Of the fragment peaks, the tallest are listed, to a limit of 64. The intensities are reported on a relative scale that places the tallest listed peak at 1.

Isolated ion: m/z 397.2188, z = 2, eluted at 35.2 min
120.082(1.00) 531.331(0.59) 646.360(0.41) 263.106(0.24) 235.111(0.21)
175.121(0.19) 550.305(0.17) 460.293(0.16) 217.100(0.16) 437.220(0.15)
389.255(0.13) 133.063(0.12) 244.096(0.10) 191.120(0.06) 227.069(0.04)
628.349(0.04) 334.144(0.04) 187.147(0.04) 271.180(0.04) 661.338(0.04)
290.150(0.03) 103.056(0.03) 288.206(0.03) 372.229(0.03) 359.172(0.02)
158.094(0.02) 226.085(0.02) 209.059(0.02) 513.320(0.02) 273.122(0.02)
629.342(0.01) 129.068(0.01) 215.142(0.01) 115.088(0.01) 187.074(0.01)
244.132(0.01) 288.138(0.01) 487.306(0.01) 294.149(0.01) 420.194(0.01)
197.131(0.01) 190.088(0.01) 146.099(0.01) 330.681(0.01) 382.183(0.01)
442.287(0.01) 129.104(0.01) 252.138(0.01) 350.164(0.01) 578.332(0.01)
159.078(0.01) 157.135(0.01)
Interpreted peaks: {"y(1) +R": 175.121, "y(2) +I": 288.206, "y(3) +T": 389.255, "y(4) +A": 460.293, "y(5) +A": 531.331, "y(6) +D": 646.360, "b(2) +FD": 263.106, "b(3) +A": 334.144, "y(1)-NH3": 158.094, "y(2)-NH3": 271.180, "y(3)-NH3": 372.229, "y(4)-H2O": 442.287, "y(5)-H2O": 513.320, "y(6)-H2O": 628.349, "a(2)": 235.111, "int DA-CO": 159.078, "int DA": 187.074, "int TI-CO": 187.147, "int TI-H2O": 197.131, "int TI": 215.142, "int AAT": 244.132, "imm F": 120.082}
Sequences that fit: {"FDAATIR": "99%"}
Mods: none
Formula: C35H56N10O11
Monoisotopic mass: 792.4130 Da
Precursor mass error: +12.6 ppm
Bond coverage: 6 of 6
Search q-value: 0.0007
Neutral mass: 792.423 Da
Stretches of unproven order: none

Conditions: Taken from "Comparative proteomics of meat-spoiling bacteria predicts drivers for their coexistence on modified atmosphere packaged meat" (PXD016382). Recorded for this sample: material: bacterial cells; medium: meat simulation medium; time: exponential growth phase. Protease: trypsin. The instrument was Q Exactive HF-X, and the fragmentation method was HCD.